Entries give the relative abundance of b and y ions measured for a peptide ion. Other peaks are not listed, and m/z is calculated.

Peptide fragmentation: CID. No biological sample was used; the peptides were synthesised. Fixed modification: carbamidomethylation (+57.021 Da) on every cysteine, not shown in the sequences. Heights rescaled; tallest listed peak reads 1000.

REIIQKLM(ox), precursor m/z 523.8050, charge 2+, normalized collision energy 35
#1 "166.053","130" (y1)
#2 "256.663","11" (b4^2)
#3 "279.137","283" (y2)
#4 "286.151","33" (b2)
#5 "384.740","33" (b6^2)
#6 "399.235","87" (b3)
#7 "407.232","152" (y3)
#8 "441.282","1000" (b7^2)
#9 "512.319","261" (b4)
#10 "535.291","33" (y4)
#11 "640.378","522" (b5)
#12 "648.375","43" (y5)
#13 "761.459","33" (y6)
#14 "768.473","750" (b6)
#15 "881.557","261" (b7)
#16 "890.502","33" (y7)

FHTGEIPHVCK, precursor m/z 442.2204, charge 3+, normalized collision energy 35
#1 "272.139","70" (y4^2)
#2 "285.135","540" (b2)
#3 "307.143","30" (y2)
#4 "320.665","290" (y5^2)
#5 "377.207","230" (y6^2)
#6 "386.182","60" (b3)
#7 "406.212","80" (y3)
#8 "460.225","20" (b8^2)
#9 "470.239","160" (y8^2)
#10 "520.763","1000" (y9^2)
#11 "543.271","60" (y4)
#12 "572.246","130" (b5)
#13 "589.293","110" (y10^2)
#14 "640.324","280" (y5)
#15 "685.330","60" (b6)
#16 "753.408","30" (y6)

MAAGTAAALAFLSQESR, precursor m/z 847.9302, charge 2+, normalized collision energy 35
#1 "262.151","90" (y2)
#2 "274.122","10" (b3)
#3 "391.194","150" (y3)
#4 "432.191","30" (b5)
#5 "469.241","10" (y8^2)
#6 "503.228","50" (b6)
#7 "519.252","430" (y4)
#8 "525.783","10" (y9^2)
#9 "561.301","10" (y10^2)
#10 "574.265","70" (b7)
#11 "596.820","10" (y11^2)
#12 "606.284","1000" (y5)
#13 "632.338","20" (y12^2)
#14 "645.302","160" (b8)
#15 "682.862","20" (y13^2)
#16 "711.373","10" (y14^2)
#17 "719.368","550" (y6)
#18 "746.891","130" (y15^2)
#19 "758.387","320" (b9)
#20 "782.410","30" (y16^2)
#21 "829.424","890" (b10)
#22 "866.437","930" (y7)
#23 "937.474","810" (y8)
#24 "976.492","280" (b11)
#25 "1050.558","480" (y9)
#26 "1089.576","580" (b12)
#27 "1121.595","460" (y10)
#28 "1176.608","280" (b13)
#29 "1192.632","270" (y11)
#30 "1263.669","170" (y12)
#31 "1304.667","130" (b14)
#32 "1364.717","40" (y13)
#33 "1421.738","20" (y14)
#34 "1433.709","130" (b15)
#35 "1492.775","10" (y15)
#36 "1520.741","100" (b16)

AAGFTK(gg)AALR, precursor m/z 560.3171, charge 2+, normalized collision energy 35
#1 "175.119","160" (y1)
#2 "200.103","60" (b3)
#3 "288.203","270" (y2)
#4 "336.711","20" (y5^2)
#5 "345.682","20" (b6^2)
#6 "347.171","80" (b4)
#7 "359.240","260" (y3)
#8 "381.201","20" (b7^2)
#9 "387.235","260" (y6^2)
#10 "416.719","30" (b8^2)
#11 "430.277","530" (y4)
#12 "448.219","80" (b5)
#13 "460.769","330" (y7^2)
#14 "473.261","60" (b9^2)
#15 "489.280","1000" (y8^2)
#16 "524.799","270" (y9^2)
#17 "672.415","420" (y5)
#18 "690.357","280" (b6)
#19 "761.394","140" (b7)
#20 "773.463","690" (y6)
#21 "832.431","150" (b8)
#22 "920.531","60" (y7)
#23 "945.515","200" (b9)
#24 "977.553","130" (y8)

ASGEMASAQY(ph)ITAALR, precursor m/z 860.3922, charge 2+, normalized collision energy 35
#1 "288.203","70" (y2)
#2 "345.140","30" (b4)
#3 "359.240","200" (y3)
#4 "430.277","160" (y4)
#5 "476.181","80" (b5)
#6 "508.252","10" (y8^2)
#7 "531.325","320" (y5)
#8 "543.771","20" (y9^2)
#9 "547.218","140" (b6)
#10 "587.287","30" (y10^2)
#11 "622.805","40" (y11^2)
#12 "634.250","70" (b7)
#13 "644.409","210" (y6)
#14 "688.326","170" (y12^2)
#15 "705.287","90" (b8)
#16 "752.847","20" (y13^2)
#17 "781.358","70" (y14^2)
#18 "824.874","40" (y15^2)
#19 "833.346","150" (b9)
#20 "887.439","330" (y7)
#21 "1015.497","230" (y8)
#22 "1076.375","110" (b10)
#23 "1086.534","570" (y9)
#24 "1173.566","1000" (y10)
#25 "1189.459","150" (b11)
#26 "1244.604","410" (y11)
#27 "1290.507","80" (b12)
#28 "1361.544","160" (b13)
#29 "1375.644","120" (y12)
#30 "1432.581","90" (b14)
#31 "1545.666","80" (b15)

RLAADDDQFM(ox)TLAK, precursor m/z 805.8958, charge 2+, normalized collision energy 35
#1 "270.192","20" (b2)
#2 "331.234","50" (y3)
#3 "341.230","40" (b3)
#4 "412.267","60" (b4)
#5 "432.282","130" (y4)
#6 "443.207","20" (b8^2)
#7 "516.741","90" (b9^2)
#8 "527.294","730" (b5)
#9 "579.317","50" (y5)
#10 "590.259","110" (b10^2)
#11 "600.266","190" (y10^2)
#12 "635.785","10" (y11^2)
#13 "640.782","170" (b11^2)
#14 "642.321","740" (b6)
#15 "697.324","60" (b12^2)
#16 "726.385","50" (y6)
#17 "727.845","30" (y13^2)
#18 "732.843","80" (b13^2)
#19 "757.348","1000" (b7)
#20 "854.444","400" (y7)
#21 "885.406","300" (b8)
#22 "969.471","420" (y8)
#23 "1032.474","390" (b9)
#24 "1084.498","440" (y9)
#25 "1179.510","180" (b10)
#26 "1199.525","80" (y10)
#27 "1270.562","20" (y11)
#28 "1280.558","130" (b11)
#29 "1341.599","30" (y12)
#30 "1393.642","240" (b12)
#31 "1454.683","30" (y13)
#32 "1464.679","280" (b13)

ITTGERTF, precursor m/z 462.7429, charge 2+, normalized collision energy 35
#1 "166.086","70" (y1)
#2 "215.139","340" (b2)
#3 "267.134","30" (y2)
#4 "355.677","130" (y6^2)
#5 "373.208","100" (b4)
#6 "380.203","50" (b7^2)
#7 "406.201","30" (y7^2)
#8 "423.235","50" (y3)
#9 "502.251","20" (b5)
#10 "552.278","50" (y4)
#11 "609.299","210" (y5)
#12 "658.352","30" (b6)
#13 "710.347","1000" (y6)
#14 "759.400","70" (b7)
#15 "811.394","100" (y7)

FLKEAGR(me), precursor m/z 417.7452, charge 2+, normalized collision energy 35
#1 "189.135","30" (y1)
#2 "246.156","50" (y2)
#3 "261.160","170" (b2)
#4 "287.669","960" (y5^2)
#5 "317.193","280" (y3)
#6 "344.211","240" (y6^2)
#7 "389.255","60" (b3)
#8 "446.236","810" (y4)
#9 "518.297","140" (b4)
#10 "574.331","1000" (y5)
#11 "589.334","30" (b5)
#12 "646.356","10" (b6)
#13 "687.415","40" (y6)

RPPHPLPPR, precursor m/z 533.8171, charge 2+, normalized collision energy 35
#1 "175.119","466" (y1)
#2 "244.640","52" (b4^2)
#3 "254.161","121" (b2)
#4 "272.172","69" (y2)
#5 "290.184","52" (y5^2)
#6 "293.166","34" (b5^2)
#7 "349.708","293" (b6^2)
#8 "351.214","52" (b3)
#9 "358.714","190" (y6^2)
#10 "369.224","328" (y3)
#11 "398.235","121" (b7^2)
#12 "407.240","103" (y7^2)
#13 "446.761","172" (b8^2)
#14 "455.767","965" (y8^2)
#15 "482.309","172" (y4)
#16 "488.273","1000" (b4)
#17 "579.361","328" (y5)
#18 "585.326","52" (b5)
#19 "698.410","845" (b6)
#20 "716.420","138" (y6)
#21 "795.462","86" (b7)
#22 "813.473","241" (y7)
#23 "892.515","604" (b8)
#24 "910.526","811" (y8)

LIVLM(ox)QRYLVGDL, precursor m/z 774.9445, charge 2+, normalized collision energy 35
#1 "227.175","20" (b2)
#2 "247.129","30" (y2)
#3 "304.150","70" (y3)
#4 "326.244","50" (b3)
#5 "403.219","220" (y4)
#6 "435.765","10" (b7^2)
#7 "439.328","20" (b4)
#8 "516.303","80" (y5)
#9 "517.297","320" (b8^2)
#10 "555.784","10" (y9^2)
#11 "573.839","300" (b9^2)
#12 "586.363","60" (b5)
#13 "612.326","40" (y10^2)
#14 "623.373","890" (b10^2)
#15 "651.884","160" (b11^2)
#16 "661.860","160" (y11^2)
#17 "679.366","100" (y6)
#18 "709.397","1000" (b12^2)
#19 "714.422","50" (b6)
#20 "718.403","30" (y12^2)
#21 "835.467","80" (y7)
#22 "870.523","150" (b7)
#23 "963.526","110" (y8)
#24 "1033.586","210" (b8)
#25 "1110.561","100" (y9)
#26 "1146.670","570" (b9)
#27 "1223.645","70" (y10)
#28 "1245.739","310" (b10)
#29 "1302.760","20" (b11)
#30 "1322.714","70" (y11)

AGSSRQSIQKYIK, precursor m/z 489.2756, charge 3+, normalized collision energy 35
#1 "147.113","60" (y1)
#2 "212.134","10" (y3^2)
#3 "216.098","30" (b3)
#4 "260.197","30" (y2)
#5 "276.181","20" (y4^2)
#6 "294.148","20" (b6^2)
#7 "303.130","10" (b4)
#8 "337.664","20" (b7^2)
#9 "340.211","30" (y5^2)
#10 "394.206","30" (b8^2)
#11 "396.753","200" (y6^2)
#12 "423.260","470" (y3)
#13 "440.269","30" (y7^2)
#14 "458.236","90" (b9^2)
#15 "459.231","110" (b5)
#16 "504.298","130" (y8^2)
#17 "522.283","60" (b10^2)
#18 "551.355","170" (y4)
#19 "582.348","500" (y9^2)
#20 "587.290","60" (b6)
#21 "603.815","240" (b11^2)
#22 "625.864","220" (y10^2)
#23 "660.357","850" (b12^2)
#24 "669.380","1000" (y11^2)
#25 "674.322","110" (b7)
#26 "679.414","400" (y5)
#27 "697.891","420" (y12^2)
#28 "787.406","120" (b8)
#29 "792.498","50" (y6)
#30 "879.530","30" (y7)
#31 "915.464","110" (b9)
#32 "1043.559","10" (b10)

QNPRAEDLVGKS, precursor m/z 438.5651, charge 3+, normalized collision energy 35
#1 "195.621","40" (y4^2)
#2 "243.109","120" (b2)
#3 "252.163","40" (y5^2)
#4 "291.166","440" (y3)
#5 "340.162","80" (b3)
#6 "390.235","600" (y4)
#7 "409.716","40" (y8^2)
#8 "462.730","40" (b8^2)
#9 "503.319","560" (y5)
#10 "512.265","80" (b9^2)
#11 "536.293","1000" (y10^2)
#12 "593.315","120" (y11^2)
#13 "604.823","160" (b11^2)
#14 "618.346","120" (y6)

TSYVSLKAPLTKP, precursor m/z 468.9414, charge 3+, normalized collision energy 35
#1 "189.087","120" (b2)
#2 "278.179","120" (y5^2)
#3 "313.697","50" (y6^2)
#4 "345.213","10" (y3)
#5 "352.150","60" (b3)
#6 "377.745","20" (y7^2)
#7 "390.219","20" (b7^2)
#8 "425.737","40" (b8^2)
#9 "434.287","60" (y8^2)
#10 "451.219","50" (b4)
#11 "458.297","20" (y4)
#12 "477.803","70" (y9^2)
#13 "527.337","290" (y10^2)
#14 "538.251","30" (b5)
#15 "555.350","90" (y5)
#16 "608.869","1000" (y11^2)
#17 "626.387","40" (y6)
#18 "645.377","60" (b12^2)
#19 "651.335","20" (b6)
#20 "652.385","290" (y12^2)
#21 "850.467","40" (b8)
#22 "1161.651","20" (b11)